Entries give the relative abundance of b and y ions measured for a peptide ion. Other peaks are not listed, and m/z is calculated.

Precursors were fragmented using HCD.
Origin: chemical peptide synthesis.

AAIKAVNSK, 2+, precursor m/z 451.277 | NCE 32
pic 518.293 intensité 100.00 y5
pic 646.388 intensité 96.00 y6
pic 147.113 intensité 56.01 y1
pic 380.240 intensité 33.01 y7^2
pic 323.698 intensité 29.00 y6^2
pic 348.188 intensité 28.00 y3
pic 415.758 intensité 27.00 y8^2
pic 759.472 intensité 26.00 y7
pic 143.081 intensité 21.00 b2
pic 234.145 intensité 21.00 y2
pic 447.256 intensité 21.00 y4
pic 455.298 intensité 9.00 b5
pic 256.166 intensité 7.00 b3
pic 554.366 intensité 7.00 b6
pic 384.261 intensité 6.00 b4
pic 668.409 intensité 5.00 b7
pic 830.509 intensité 4.00 y8

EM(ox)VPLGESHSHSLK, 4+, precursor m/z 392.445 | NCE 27
pic 491.241 intensité 100.00 y9^2
pic 398.209 intensité 43.99 y7^2
pic 376.154 intensité 34.01 b3
pic 397.875 intensité 24.00 y11^3
pic 147.113 intensité 21.00 y1
pic 571.320 intensité 16.00 y5
pic 473.206 intensité 15.00 b4
pic 547.783 intensité 14.00 y10^2
pic 277.085 intensité 12.00 b2
pic 354.693 intensité 10.00 y6^2
pic 347.229 intensité 6.00 y3
pic 795.411 intensité 6.00 y7
pic 260.197 intensité 5.00 y2
pic 462.730 intensité 5.00 y8^2
pic 596.309 intensité 5.00 y11^2
pic 327.830 intensité 4.00 y9^3
pic 484.288 intensité 4.00 y4
pic 708.379 intensité 4.00 y6
pic 286.164 intensité 3.00 y5^2
pic 365.524 intensité 3.00 y10^3

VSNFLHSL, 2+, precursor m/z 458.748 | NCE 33
pic 356.193 intensité 100.00 y3
pic 817.420 intensité 54.98 y7
pic 110.071 intensité 50.98 immonium H
pic 187.108 intensité 29.00 b2
pic 730.388 intensité 23.00 y6
pic 469.277 intensité 22.00 y4
pic 132.102 intensité 18.01 y1
pic 219.134 intensité 15.00 y2
pic 616.345 intensité 15.00 y5
pic 301.151 intensité 4.00 b3
pic 448.219 intensité 2.00 b4

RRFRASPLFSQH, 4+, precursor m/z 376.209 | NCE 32
pic 156.077 intensité 100.00 y1
pic 492.796 intensité 27.00 b8^2
pic 291.172 intensité 15.00 b7^3
pic 258.821 intensité 13.00 b6^3
pic 371.167 intensité 13.00 y3
pic 436.254 intensité 10.00 b7^2
pic 518.236 intensité 8.00 y4
pic 566.330 intensité 8.00 b9^2
pic 328.867 intensité 7.00 b8^3
pic 206.131 intensité 5.00 b4^3
pic 308.693 intensité 4.00 b4^2
pic 344.212 intensité 3.00 b5^2
pic 406.900 intensité 3.00 b10^3
pic 157.108 intensité 2.00 b2^2
pic 229.810 intensité 2.00 b5^3

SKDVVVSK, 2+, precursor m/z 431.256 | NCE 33
pic 646.377 intensité 100.00 y6
pic 234.145 intensité 87.01 y2
pic 333.213 intensité 52.98 y3
pic 216.134 intensité 48.00 b2
pic 147.113 intensité 45.00 y1
pic 531.350 intensité 24.00 y5
pic 331.161 intensité 21.00 b3
pic 432.282 intensité 21.00 y4
pic 387.740 intensité 17.00 y7^2
pic 529.298 intensité 16.00 b5
pic 430.230 intensité 15.00 b4
pic 628.366 intensité 11.00 b6

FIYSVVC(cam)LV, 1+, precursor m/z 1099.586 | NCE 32
pic 261.160 intensité 100.00 b2
pic 424.223 intensité 41.94 b3
pic 511.255 intensité 36.55 b4
pic 610.324 intensité 19.36 b5
pic 391.201 intensité 15.05 y3
pic 709.392 intensité 15.05 b6
pic 231.170 intensité 6.45 y2

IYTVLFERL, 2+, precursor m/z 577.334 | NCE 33
pic 877.514 intensité 100.00 y7
pic 677.398 intensité 56.98 y5
pic 564.314 intensité 37.99 y4
pic 776.466 intensité 29.00 y6
pic 1040.578 intensité 23.00 y8
pic 277.155 intensité 22.00 b2
pic 378.202 intensité 10.00 b3
pic 1022.567 intensité 8.00 b8
pic 511.787 intensité 7.00 b8^2
pic 288.203 intensité 6.00 y2
pic 417.246 intensité 5.00 y3
pic 477.271 intensité 2.00 b4

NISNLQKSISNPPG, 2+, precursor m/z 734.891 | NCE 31
pic 270.145 intensité 100.00 y3
pic 173.092 intensité 21.00 y2
pic 228.134 intensité 12.00 b2
pic 1199.638 intensité 12.00 b11
pic 542.293 intensité 6.00 b5
pic 315.166 intensité 4.00 b3
pic 885.479 intensité 4.00 b8
pic 927.489 intensité 4.00 y9
pic 384.188 intensité 3.00 y4
pic 429.209 intensité 3.00 b4
pic 670.352 intensité 3.00 b6
pic 799.431 intensité 3.00 y8
pic 1241.648 intensité 3.00 y12
pic 543.301 intensité 2.00 b10^2
pic 648.849 intensité 2.00 b12^2
pic 671.336 intensité 2.00 y7
pic 798.447 intensité 2.00 b7
pic 998.563 intensité 2.00 b9
pic 1085.595 intensité 2.00 b10
pic 1040.573 intensité 1.00 y10
pic 1154.616 intensité 1.00 y11